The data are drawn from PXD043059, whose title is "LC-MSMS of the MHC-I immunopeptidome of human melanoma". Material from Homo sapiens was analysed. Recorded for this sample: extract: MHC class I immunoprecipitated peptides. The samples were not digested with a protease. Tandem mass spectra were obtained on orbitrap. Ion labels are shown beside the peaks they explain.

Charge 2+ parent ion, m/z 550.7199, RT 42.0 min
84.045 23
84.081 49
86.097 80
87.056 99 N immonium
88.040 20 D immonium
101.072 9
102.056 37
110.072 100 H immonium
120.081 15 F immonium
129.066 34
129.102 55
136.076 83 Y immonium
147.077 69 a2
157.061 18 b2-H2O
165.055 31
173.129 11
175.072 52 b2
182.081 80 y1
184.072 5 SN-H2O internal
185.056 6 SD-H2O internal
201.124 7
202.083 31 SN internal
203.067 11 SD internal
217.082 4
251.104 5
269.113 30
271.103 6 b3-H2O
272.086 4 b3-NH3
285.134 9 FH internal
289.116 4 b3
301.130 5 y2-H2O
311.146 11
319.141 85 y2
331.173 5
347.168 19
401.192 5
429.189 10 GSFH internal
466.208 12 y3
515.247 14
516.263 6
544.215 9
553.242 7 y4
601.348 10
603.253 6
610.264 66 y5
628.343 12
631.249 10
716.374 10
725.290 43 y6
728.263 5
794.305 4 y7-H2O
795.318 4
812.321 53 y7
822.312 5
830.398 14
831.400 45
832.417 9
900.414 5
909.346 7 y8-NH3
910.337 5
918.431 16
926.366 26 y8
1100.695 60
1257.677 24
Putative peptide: SSNSDGSFHY
Certainty: 99%
Other candidates: none found
Chemical formula: C46H61N13O19
Calculated monoisotopic mass: 1099.4207 Da
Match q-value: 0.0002
Neutral mass: 1099.425 Da
Residues whose order the peaks leave open: none